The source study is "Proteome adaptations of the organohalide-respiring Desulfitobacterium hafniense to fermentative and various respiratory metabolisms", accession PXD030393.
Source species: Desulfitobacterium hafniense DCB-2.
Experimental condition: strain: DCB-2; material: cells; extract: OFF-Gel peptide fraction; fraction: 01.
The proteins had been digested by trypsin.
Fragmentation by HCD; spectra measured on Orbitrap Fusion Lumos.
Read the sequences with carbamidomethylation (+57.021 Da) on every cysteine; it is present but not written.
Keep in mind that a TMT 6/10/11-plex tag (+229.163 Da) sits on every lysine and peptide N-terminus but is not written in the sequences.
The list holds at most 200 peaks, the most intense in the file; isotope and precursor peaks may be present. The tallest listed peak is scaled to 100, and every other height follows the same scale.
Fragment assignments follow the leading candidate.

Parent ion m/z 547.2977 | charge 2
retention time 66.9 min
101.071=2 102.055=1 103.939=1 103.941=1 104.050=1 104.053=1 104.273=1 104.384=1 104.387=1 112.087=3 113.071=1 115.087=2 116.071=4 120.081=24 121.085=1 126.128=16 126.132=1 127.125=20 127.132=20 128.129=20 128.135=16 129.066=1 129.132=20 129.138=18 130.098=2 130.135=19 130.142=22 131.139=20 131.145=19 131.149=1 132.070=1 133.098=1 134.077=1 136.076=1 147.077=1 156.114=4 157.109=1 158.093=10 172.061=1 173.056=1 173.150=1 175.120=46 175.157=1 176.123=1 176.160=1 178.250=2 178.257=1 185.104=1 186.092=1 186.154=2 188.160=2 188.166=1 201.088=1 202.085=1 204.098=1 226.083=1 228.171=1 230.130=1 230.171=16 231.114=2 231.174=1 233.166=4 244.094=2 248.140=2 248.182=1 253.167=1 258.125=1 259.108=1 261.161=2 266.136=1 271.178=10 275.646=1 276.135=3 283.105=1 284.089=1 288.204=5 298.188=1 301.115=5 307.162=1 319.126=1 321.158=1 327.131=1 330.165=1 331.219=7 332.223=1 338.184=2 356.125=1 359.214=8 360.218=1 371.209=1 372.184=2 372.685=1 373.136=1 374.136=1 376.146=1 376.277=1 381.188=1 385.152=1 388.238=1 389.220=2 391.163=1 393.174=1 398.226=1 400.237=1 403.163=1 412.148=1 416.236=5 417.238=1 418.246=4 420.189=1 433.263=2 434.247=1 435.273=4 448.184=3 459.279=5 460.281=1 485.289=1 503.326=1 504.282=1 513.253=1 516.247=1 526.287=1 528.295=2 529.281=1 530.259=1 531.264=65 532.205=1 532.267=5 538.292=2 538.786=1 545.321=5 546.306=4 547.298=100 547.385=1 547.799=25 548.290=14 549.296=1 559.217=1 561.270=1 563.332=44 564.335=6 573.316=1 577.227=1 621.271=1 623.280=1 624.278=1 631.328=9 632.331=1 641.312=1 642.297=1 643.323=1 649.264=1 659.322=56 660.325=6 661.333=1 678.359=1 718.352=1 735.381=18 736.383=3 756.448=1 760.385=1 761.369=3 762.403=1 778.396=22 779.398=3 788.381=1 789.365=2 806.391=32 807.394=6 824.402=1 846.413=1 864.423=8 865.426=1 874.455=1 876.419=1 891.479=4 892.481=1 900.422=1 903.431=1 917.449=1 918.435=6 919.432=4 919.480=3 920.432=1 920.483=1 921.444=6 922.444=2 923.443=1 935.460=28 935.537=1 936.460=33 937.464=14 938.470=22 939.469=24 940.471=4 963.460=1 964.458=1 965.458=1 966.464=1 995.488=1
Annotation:
- immonium Q, 101.071
- immonium E, 102.055
- immonium R-NH3, 112.087
- immonium F, 120.081
- immonium F isotope, 121.085
- tag reporter, 126.128
- tag reporter, 126.132
- tag reporter, 127.125
- tag reporter, 127.132
- tag reporter, 128.129
- tag reporter, 128.135
- tag reporter, 129.132
- tag reporter, 129.138
- tag reporter, 130.135
- tag reporter, 130.142
- tag reporter, 131.139
- tag reporter, 131.145
- tag reporter, 131.149
- y1-H2O+, 157.109
- y1-NH3+, 158.093
- internal-GD, 173.056
- y1+, 175.120
- y1+ isotope, 176.123
- whole tag, 230.171
- whole tag isotope, 231.174
- internal-FL-CO, 233.166
- internal-DQ, 244.094
- internal-QF-CO, 248.140
- internal-FL, 261.161
- y2-NH3+, 271.178
- internal-QF, 276.135
- y2+, 288.204
- internal-GDQ, 301.115
- a1+, 331.219
- a1+ isotope, 332.223
- b1+, 359.214
- b1+ isotope, 360.218
- a2+, 388.238
- internal-QFL, 389.220
- internal-DQF, 391.163
- b2-H2O+, 398.226
- b2+, 416.236
- b2+ isotope, 417.238
- y3-NH3+, 418.246
- y3+, 435.273
- internal-GDQF, 448.184
- b3-H2O+, 513.253
- b3+, 531.264
- b3+ isotope, 532.267
- p-H2O++, 538.292
- p-NH3++, 538.786
- y4-H2O+, 545.321
- p++, 547.298
- p++ isotope, 547.799
- y4+, 563.332
- y4+ isotope, 564.335
- a4+, 631.328
- a4+ isotope, 632.331
- b4-H2O+, 641.312
- b4-NH3+, 642.297
- b4+, 659.322
- b4+ isotope, 660.325
- b4+ 2nd isotope, 661.333
- y5+, 678.359
- y6-NH3+, 718.352
- y6+, 735.381
- y6+ isotope, 736.383
- a5+, 778.396
- a5+ isotope, 779.398
- b5-H2O+, 788.381
- b5-NH3+, 789.365
- b5+, 806.391
- b5+ isotope, 807.394
- a6+, 891.479
- a6+ isotope, 892.481
- b6+, 919.480
- b6+ isotope, 920.483
Call: EGDQFLR
Certainty: 99%
Formula: C45[13C]4H77N12[15N]O15 | Calculated mass: 1092.5767 Da | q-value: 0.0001 | Source protein: Bifunctional protein GlmU (glmU, B8FY55) | Residues: 144-150 | Neutral mass: 1092.581 Da